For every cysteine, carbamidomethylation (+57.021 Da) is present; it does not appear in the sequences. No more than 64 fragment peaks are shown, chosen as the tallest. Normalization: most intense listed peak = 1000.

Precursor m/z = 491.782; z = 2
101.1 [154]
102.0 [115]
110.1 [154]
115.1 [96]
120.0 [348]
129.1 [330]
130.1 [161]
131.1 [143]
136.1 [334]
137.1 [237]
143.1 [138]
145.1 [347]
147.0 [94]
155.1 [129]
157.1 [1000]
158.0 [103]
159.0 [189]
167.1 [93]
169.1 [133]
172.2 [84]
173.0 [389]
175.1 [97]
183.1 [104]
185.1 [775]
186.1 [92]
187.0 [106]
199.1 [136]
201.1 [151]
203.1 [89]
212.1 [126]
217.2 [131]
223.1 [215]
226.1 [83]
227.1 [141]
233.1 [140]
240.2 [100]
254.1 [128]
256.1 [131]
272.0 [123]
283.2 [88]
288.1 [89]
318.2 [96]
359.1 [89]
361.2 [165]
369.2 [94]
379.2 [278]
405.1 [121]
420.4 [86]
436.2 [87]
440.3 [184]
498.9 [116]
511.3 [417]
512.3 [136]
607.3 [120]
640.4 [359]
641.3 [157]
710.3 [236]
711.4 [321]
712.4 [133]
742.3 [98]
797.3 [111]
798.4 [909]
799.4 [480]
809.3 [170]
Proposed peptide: ALSAEAALAR(+10)
Est. probability: 99%
Competing matches: none close
Intensity explained: 43% | Protein match: Protein arginine N-methyltransferase 3 (PRMT3, O60678) | Protein positions: 169-178 | Taxon: Homo sapiens | Measured neutral mass: 981.549 Da | Stretches of unproven order: A1-L2, A9-R10
Explained peaks:
101.1 [154] "n/a"
102.0 [115] "n/a"
110.1 [154] "n/a"
115.1 [96] "n/a"
120.0 [348] "n/a"
129.1 [330] "n/a"
130.1 [161] "n/a"
131.1 [143] "n/a"
136.1 [334] "n/a"
137.1 [237] "n/a"
143.1 [138] "n/a"
145.1 [347] "n/a"
147.0 [94] "n/a"
155.1 [129] "n/a"
157.1 [1000] "a2"
158.0 [103] "n/a"
159.0 [189] "n/a"
167.1 [93] "b2-H2O or y1-H2O"
169.1 [133] "n/a"
172.2 [84] "n/a"
173.0 [389] "n/a"
175.1 [97] "n/a"
183.1 [104] "n/a"
185.1 [775] "y1 or b2"
186.1 [92] "n/a"
187.0 [106] "n/a"
199.1 [136] "n/a"
201.1 [151] "n/a"
203.1 [89] "n/a"
212.1 [126] "n/a"
217.2 [131] "n/a"
223.1 [215] "n/a"
226.1 [83] "n/a"
227.1 [141] "n/a"
233.1 [140] "n/a"
240.2 [100] "n/a"
254.1 [128] "b3-H2O"
256.1 [131] "y2"
272.0 [123] "b3"
283.2 [88] "n/a"
288.1 [89] "n/a"
318.2 [96] "n/a"
359.1 [89] "n/a"
361.2 [165] "n/a"
369.2 [94] "y3"
379.2 [278] "n/a"
405.1 [121] "n/a"
420.4 [86] "n/a"
436.2 [87] "n/a"
440.3 [184] "y4"
498.9 [116] "n/a"
511.3 [417] "y5"
512.3 [136] "y5 isotope"
607.3 [120] "n/a"
640.4 [359] "y6"
641.3 [157] "y6 isotope"
710.3 [236] "n/a"
711.4 [321] "y7"
712.4 [133] "y7 isotope"
742.3 [98] "n/a"
797.3 [111] "n/a"
798.4 [909] "y8"
799.4 [480] "y8 isotope"
809.3 [170] "n/a"

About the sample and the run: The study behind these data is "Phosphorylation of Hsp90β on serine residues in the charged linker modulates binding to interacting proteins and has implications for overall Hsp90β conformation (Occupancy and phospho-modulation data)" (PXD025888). organism=Homo sapiens. The mass spectrometer was Orbitrap Fusion. MS2 resolution: low (0.5 m/z tolerance).